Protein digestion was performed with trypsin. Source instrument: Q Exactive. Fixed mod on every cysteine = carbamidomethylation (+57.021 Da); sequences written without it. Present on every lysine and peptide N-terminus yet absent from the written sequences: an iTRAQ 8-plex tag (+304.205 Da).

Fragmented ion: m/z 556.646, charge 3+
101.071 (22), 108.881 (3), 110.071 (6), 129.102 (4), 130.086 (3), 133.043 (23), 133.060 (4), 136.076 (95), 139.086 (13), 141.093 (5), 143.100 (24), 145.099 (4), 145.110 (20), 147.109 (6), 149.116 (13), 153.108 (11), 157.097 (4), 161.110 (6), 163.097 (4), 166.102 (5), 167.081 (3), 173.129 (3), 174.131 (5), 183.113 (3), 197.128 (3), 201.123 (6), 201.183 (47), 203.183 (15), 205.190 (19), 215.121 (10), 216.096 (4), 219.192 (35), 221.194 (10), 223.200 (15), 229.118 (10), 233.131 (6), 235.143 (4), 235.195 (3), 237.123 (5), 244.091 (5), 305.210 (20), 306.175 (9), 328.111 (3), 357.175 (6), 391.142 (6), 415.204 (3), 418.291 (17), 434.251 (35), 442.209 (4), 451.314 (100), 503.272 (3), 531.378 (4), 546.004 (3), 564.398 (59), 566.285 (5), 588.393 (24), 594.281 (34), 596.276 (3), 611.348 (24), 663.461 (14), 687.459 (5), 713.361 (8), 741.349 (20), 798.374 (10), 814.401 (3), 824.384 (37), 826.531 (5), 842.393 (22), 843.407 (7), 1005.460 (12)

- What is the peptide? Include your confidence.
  {"ECFTYVLK": 0.99}

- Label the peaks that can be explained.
  451.314 is y1, 136.076 is immonium Y, 564.398 is y2, 824.384 is b4-H2O, 434.251 is b1, 594.281 is b2, 133.043 is immonium C(cam), 842.393 is b4, 741.349 is b3, 305.210 is tag ion, 663.461 is y3, 1005.460 is b5, 713.361 is a3, 826.531 is y4, 566.285 is a2, 814.401 is a4

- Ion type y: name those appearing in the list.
  y1, y2, y3 and y4.